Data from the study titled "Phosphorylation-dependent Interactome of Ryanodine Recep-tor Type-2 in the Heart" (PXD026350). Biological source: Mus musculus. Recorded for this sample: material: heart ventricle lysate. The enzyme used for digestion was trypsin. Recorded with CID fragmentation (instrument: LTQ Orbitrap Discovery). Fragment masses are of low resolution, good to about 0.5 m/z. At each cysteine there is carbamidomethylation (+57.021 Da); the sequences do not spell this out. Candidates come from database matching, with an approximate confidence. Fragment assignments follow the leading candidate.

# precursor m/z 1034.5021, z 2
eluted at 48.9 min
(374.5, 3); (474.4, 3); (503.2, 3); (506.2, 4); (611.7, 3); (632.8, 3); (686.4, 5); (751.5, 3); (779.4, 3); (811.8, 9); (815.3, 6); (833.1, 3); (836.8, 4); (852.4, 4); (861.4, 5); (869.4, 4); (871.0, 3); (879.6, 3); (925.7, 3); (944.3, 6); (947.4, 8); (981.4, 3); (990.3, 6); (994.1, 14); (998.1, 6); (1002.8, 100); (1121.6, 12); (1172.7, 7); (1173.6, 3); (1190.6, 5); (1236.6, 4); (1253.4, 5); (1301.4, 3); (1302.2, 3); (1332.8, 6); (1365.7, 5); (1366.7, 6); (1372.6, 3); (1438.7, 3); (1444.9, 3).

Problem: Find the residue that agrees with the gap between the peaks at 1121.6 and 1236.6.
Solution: A difference of 115.0 is observed; it matches aspartate (D), residue mass 115.0.

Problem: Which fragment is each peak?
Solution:
ion	m/z
y4	503.2
b7-NH3	686.4
y6	751.5
y14²⁺	811.8
b8-NH3	815.3
y7-H2O	861.4
y7	879.6
y16²⁺	925.7
b9	947.4
y9	1121.6
b11-NH3	1172.7
b11-NH3 isotope	1173.6
y10	1236.6
y11	1365.7

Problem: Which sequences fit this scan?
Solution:
  AFLDNAAEDLEKTM(ox)ENLK - 99%

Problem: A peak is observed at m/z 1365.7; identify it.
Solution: m/z: 1365.7 | Ion: y11 | Description: the last 11 residues (EDLEKTMENLK), charge 1+

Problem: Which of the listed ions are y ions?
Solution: y4, y6, y7, y9, y10, y11, y14 and y16.

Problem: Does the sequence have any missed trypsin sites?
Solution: n = 1; after K12.